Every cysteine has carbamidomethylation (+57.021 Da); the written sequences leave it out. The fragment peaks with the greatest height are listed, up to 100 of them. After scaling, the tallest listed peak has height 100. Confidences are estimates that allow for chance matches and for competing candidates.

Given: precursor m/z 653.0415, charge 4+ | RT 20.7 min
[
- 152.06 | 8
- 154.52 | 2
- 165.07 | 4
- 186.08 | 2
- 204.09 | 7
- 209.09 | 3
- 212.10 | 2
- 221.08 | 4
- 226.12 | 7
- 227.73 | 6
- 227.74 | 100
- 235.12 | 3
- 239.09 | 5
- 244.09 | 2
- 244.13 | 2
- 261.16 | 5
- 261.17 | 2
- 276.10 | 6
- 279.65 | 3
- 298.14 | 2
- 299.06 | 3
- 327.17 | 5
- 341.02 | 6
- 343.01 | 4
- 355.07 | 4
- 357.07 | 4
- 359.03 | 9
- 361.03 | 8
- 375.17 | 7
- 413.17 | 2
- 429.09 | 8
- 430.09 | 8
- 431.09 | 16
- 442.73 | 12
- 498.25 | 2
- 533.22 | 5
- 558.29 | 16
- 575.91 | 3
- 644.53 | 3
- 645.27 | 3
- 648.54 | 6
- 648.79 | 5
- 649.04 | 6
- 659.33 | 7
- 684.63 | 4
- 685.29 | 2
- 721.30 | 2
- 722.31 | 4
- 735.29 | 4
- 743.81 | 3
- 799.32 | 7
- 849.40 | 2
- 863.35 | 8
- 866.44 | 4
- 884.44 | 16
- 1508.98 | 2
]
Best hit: M[+15.9949]QVDQEEPHTEEQQPQTPAENK
Confidence in the match: 0.90
Modified residues: oxidation on M1
Elemental formula: C106H165N31O44S
Intensity explained: 33%
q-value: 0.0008
Neutral mass: 2608.137 Da
Ion assignments: 212.10: b(2)-CH4SO | 244.13: y(2)-NH3 | 261.16: y(2) | 276.10: b(2) | 279.65: y(5)²⁺ | 298.14: internal PAE | 327.17: internal PQT | 375.17: b(3) | 442.73: y(8)²⁺ | 558.29: y(5) | 648.54: precursor-H2O⁴⁺ | 648.79: precursor-NH3⁴⁺ | 649.04: precursor-NH3⁴⁺ 13C | 659.33: y(6) | 722.31: internal PHTEEQ | 735.29: b(12)²⁺ | 799.32: b(13)²⁺ | 863.35: b(14)²⁺ | 866.44: y(8)-H2O | 884.44: y(8)

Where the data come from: Protease: trypsin. Fragmentation type: HCD.